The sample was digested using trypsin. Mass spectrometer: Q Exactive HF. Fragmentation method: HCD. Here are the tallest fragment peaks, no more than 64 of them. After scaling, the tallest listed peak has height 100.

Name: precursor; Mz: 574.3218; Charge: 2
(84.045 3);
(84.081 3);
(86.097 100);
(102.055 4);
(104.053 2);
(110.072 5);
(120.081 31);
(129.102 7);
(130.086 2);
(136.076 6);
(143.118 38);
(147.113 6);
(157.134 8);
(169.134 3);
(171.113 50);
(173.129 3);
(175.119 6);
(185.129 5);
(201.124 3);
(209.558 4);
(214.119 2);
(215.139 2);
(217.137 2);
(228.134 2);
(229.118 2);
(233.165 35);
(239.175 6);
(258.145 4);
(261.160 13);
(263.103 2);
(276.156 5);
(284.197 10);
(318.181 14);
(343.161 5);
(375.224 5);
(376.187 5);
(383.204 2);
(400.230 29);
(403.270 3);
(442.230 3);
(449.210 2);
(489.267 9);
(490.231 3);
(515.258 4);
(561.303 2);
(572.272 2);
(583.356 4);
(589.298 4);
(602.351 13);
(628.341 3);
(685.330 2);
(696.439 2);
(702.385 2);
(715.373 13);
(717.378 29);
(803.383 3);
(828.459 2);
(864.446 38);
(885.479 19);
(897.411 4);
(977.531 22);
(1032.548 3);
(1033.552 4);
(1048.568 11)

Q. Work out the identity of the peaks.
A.
mz,ion
147.11,y1 +K
276.16,y2 +E
375.22,y3 +V
489.27,y4 +N
602.35,y5 +L
717.38,y6 +D
864.45,y7 +F
977.53,y8 +L
1048.57,y9 +A
171.11,b2 +VA
284.20,b3 +L
129.10,y1-H2O
130.09,y1-NH3
258.15,y2-H2O
143.12,a2
157.13,internal AL-CO
185.13,internal AL
201.12,internal DL-CO
214.12,internal NV
228.13,internal LN
229.12,internal DL
233.17,internal LF-CO
261.16,internal LF
263.10,internal FD
343.16,internal DLN
376.19,internal LFD
442.23,internal DLNV
490.23,internal FDLN
84.05,imm E-H2O
84.08,imm K-NH3
86.10,imm L/I
102.06,imm E
120.08,imm F

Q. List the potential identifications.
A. VALFDLNVEK
Match confidence: 0.99
Alternatives: none